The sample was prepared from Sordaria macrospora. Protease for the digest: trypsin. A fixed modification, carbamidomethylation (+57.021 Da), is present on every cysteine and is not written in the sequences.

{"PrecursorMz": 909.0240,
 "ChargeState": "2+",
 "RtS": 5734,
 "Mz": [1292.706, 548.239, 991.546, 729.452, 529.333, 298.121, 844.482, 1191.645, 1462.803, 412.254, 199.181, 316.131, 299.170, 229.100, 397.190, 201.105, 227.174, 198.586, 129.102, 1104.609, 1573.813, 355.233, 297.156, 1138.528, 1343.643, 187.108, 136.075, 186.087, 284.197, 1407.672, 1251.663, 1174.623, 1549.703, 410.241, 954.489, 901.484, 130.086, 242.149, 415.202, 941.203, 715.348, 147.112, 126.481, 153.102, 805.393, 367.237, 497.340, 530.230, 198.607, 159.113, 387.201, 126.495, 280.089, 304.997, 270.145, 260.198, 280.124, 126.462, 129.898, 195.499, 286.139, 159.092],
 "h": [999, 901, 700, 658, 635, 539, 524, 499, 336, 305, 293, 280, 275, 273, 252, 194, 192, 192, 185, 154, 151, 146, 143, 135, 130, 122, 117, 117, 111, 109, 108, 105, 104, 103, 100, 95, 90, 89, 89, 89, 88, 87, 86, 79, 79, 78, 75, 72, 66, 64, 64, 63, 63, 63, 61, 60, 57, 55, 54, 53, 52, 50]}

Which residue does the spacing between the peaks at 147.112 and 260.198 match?
Gap: 113.086 | Match: leucine or isoleucine (L/I) | Residue mass: 113.084

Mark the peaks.
129.102 [y1-H2O], 130.086 [y1-NH3], 147.112 [y1], 186.087 [QG internal], 199.181 [a2], 227.174 [b2], 242.149 [LQ internal], 260.198 [y2], 270.145 [PTA internal], 299.170 [LQG internal], 355.233 [b3], 412.254 [b4], 529.333 [y5], 729.452 [y7], 844.482 [y8], 991.546 [y9], 1104.609 [y10], 1174.623 [y11-NH3], 1191.645 [y11], 1292.706 [y12], 1462.803 [y14]

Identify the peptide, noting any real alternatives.
LLQGITSLFN(deam)SLPTALK
Probability: 99%

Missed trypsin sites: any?
No site was missed.

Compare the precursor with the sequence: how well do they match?
The calculated m/z comes out at 909.0246, for an error of -0.6 ppm.

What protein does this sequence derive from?
Importin N-terminal domain-containing protein (SMACR_05388, A0A8S8ZIZ8), residues 882 to 898.